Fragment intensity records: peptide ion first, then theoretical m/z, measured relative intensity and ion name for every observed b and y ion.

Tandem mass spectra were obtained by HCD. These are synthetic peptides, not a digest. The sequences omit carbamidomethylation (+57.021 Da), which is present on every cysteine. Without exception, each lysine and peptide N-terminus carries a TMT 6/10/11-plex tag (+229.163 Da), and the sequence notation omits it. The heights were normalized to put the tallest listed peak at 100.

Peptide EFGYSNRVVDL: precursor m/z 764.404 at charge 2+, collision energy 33
247.129	4	y2
358.208	1	y6²⁺
359.213	21	b1
506.281	6	b2
542.275	17	b7²⁺
563.303	5	b3
591.809	6	b8²⁺
601.367	1	y5
641.343	13	b9²⁺
698.857	100	b10²⁺
715.410	2	y6
726.366	12	b4
802.442	2	y7
813.398	5	b5
927.441	2	b6
965.505	1	y8
1022.527	5	y9
1169.595	9	y10

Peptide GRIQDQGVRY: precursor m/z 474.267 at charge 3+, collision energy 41
182.081	33	y1
222.150	20	b2²⁺
287.192	15	b1
338.182	12	y2
342.721	18	b4²⁺
400.235	100	b5²⁺
464.264	35	b6²⁺
492.775	92	b7²⁺
494.272	35	y4
542.309	20	b8²⁺
556.377	18	b3
622.331	60	y5
737.358	27	y6
799.462	7	b5
865.416	23	y7
978.500	8	y8
984.542	11	b7

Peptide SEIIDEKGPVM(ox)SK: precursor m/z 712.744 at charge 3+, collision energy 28
610.875	17	y7²⁺
637.374	33	b7²⁺
665.885	33	b8²⁺
675.397	100	y8²⁺
763.945	17	b10²⁺
787.440	67	b5

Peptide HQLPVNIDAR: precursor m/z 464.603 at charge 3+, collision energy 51
175.119	32	y1
184.118	19	b1²⁺
246.156	75	y2
248.147	13	b2²⁺
361.183	4	y3
367.229	100	b1
474.267	1	y4
495.288	40	b2
588.310	5	y5
608.372	5	b3
687.378	4	y6
784.431	2	y7

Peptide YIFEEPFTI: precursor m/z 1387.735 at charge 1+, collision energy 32
233.150	5	y2
393.234	60	b1
477.271	7	y4
506.318	60	b2
653.386	43	b3
782.429	90	b4
911.471	100	b5
1008.524	13	b6
1155.592	9	b7
1256.640	5	b8

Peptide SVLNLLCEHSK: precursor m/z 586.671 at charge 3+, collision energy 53
300.687	5	y3²⁺
317.202	66	b1
376.276	40	y1
416.271	100	b2
463.308	54	y2
529.355	70	b3
600.367	8	y3
643.398	89	b4
729.409	1	y4
756.482	12	b5
869.566	1	b6
889.440	1	y5